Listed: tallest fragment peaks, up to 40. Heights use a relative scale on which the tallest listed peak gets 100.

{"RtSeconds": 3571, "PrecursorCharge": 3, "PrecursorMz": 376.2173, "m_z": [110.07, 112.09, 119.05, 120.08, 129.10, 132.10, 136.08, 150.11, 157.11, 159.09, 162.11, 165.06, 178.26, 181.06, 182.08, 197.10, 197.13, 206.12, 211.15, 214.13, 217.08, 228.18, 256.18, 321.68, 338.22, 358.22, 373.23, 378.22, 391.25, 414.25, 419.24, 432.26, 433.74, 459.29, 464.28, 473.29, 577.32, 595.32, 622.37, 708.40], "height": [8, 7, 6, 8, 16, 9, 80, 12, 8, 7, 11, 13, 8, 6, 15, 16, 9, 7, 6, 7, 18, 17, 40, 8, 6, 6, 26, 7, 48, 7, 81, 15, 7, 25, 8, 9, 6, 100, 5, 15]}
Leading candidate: RVYIGRLSY
Probability correct: 99%
PTMs: none
Molecular formula: C52H83N15O13
Error: +0.5 ppm
Share of listed intensity explained: 66%
Cleavages seen: 5 of 8
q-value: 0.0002
Precursor neutral mass: 1125.630 Da
Matched peaks: 182.08 y1, 595.32 y5, 708.40 y6, 256.18 b2, 419.24 b3, 373.23 b6^2, 473.29 b8^2, 120.08 b2-17^2, 464.28 b8-18^2, 228.18 a2, 391.25 a3, 214.13 internal GR, 414.25 internal GRLS, 112.09 R-17 immonium, 136.08 Y immonium

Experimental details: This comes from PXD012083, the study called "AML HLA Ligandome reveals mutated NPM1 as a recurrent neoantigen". The sample material stems from Homo sapiens. The sample: clinical group: acute myeloid leukemia; extract: HLA-bound peptides (immunoprecipitation). Digestion protocol: none (no protease). The data were collected using HCD fragmentation.